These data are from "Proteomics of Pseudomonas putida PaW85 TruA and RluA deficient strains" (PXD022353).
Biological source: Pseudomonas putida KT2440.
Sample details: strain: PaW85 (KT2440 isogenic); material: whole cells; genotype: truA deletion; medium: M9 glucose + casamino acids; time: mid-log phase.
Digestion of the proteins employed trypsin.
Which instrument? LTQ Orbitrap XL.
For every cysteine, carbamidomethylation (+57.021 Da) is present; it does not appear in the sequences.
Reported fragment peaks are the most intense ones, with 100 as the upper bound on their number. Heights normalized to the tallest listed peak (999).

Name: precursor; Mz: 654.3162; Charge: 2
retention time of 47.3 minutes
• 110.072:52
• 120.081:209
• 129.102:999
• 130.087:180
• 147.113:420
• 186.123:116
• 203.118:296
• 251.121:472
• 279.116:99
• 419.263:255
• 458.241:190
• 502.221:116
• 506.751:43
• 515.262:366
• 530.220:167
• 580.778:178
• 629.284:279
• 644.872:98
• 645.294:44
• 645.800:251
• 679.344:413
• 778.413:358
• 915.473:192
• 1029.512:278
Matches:
- FMNHVMESGKK (secure)
Mods: none
Monoisotopic mass: 1306.6162 Da
Share of listed intensity explained: 93%
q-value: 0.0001
Protein: Small ribosomal subunit protein uS7 (rpsG, Q88QN9)
Residues: 26-36
Protein's organism: Pseudomonas putida
Measured neutral mass: 1306.618 Da
Order not shown by the fragments: M6-E7, S8-K10
Fragment matches:
129.102,y1-H2O
251.121,a2
147.113,y1
679.344,y6
515.262,y9 2+
778.413,y7
629.284,b5
1029.512,y9
419.263,y4
645.800,prec-NH3 2+
120.081,imm(F)
915.473,y8
458.241,y8 2+
130.087,y1-NH3
580.778,y10 2+
530.220,b4
186.123,int. GK
502.221,a4
279.116,b2
110.072,imm(H)
506.751,y9-NH3 2+